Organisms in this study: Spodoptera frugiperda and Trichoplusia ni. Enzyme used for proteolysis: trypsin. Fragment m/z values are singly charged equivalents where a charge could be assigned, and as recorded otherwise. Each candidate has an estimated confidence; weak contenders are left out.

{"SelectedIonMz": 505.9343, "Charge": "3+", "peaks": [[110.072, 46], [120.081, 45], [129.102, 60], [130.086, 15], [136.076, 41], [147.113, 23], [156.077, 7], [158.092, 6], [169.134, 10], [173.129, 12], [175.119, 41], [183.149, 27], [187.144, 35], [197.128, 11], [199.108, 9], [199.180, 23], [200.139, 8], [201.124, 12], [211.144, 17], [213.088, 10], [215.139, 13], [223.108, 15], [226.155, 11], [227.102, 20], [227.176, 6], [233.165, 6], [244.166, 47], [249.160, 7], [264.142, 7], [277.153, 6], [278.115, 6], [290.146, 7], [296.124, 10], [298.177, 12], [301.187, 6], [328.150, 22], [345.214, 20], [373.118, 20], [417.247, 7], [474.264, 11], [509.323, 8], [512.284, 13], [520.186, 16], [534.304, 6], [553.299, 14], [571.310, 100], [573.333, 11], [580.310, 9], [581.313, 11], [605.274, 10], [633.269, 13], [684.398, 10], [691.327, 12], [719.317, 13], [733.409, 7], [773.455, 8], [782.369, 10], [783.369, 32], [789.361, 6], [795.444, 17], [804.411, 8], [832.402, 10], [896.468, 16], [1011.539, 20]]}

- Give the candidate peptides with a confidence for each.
  AKPDC(cam)FLIPETPK
Confidence in the match: 0.99
Other contenders: n/a

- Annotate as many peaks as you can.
  120.081 Imm-F; 129.102 y1-H2O; 130.086 y1-NH3; 147.113 y1; 200.139 b2; 226.155 y2-H2O; 244.166 y2; 277.153 y5-H2O²⁺; 278.115 b5-NH3²⁺; 328.150 int PET; 345.214 y3; 373.118 int PDC(cam); 520.186 int PDC(cam)F; 553.299 y5-H2O; 571.310 y5; 633.269 int PDC(cam)FL; 684.398 y6; 691.327 a6; 719.317 b6; 804.411 a7; 832.402 b7

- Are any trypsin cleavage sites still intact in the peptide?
  None were missed.

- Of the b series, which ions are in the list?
  b2, b6 and b7.